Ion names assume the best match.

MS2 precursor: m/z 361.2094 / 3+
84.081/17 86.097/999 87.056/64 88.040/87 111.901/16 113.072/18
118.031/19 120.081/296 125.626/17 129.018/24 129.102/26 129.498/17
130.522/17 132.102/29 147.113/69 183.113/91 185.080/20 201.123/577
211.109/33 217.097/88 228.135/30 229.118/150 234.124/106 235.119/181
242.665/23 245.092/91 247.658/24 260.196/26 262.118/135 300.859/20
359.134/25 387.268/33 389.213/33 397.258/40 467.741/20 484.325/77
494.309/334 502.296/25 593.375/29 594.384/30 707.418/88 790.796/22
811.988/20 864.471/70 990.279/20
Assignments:
mz,ion
84.081,immonium K-NH3
86.097,immonium L/I
87.056,immonium N
120.081,immonium F
129.102,y1-H2O
147.113,y1
211.109,b2-NH3
228.135,b2
234.124,int(NF-CO)
235.119,int(PH)
247.658,y4++
260.196,y2
262.118,int(NF)
397.258,y3
494.309,y4
593.375,y5
707.418,y6
Candidate: LNFNVPHIK
Certainty: confident, 99%
PTMs: none; Formula: C51H80N14O12; Monoisotopic mass: 1080.6080 Da; Error: -1.5 ppm; Matched intensity: 60%; Bond coverage: 7 of 8; Source protein: Sec1 family domain-containing protein 1 (SCFD1, Q8WVM8)

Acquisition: The origin of the sample is Homo sapiens. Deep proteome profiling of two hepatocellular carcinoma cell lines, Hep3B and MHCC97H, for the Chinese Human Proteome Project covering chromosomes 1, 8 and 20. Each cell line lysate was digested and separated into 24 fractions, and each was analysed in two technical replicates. Conditions of this sample: run type: fraction series; strain: Hep3B; material: cells; health: hepatocellular carcinoma; method: Q Exactive, data-dependent LC-MS/MS; fraction: fraction 14. Fragment ions were generated by HCD.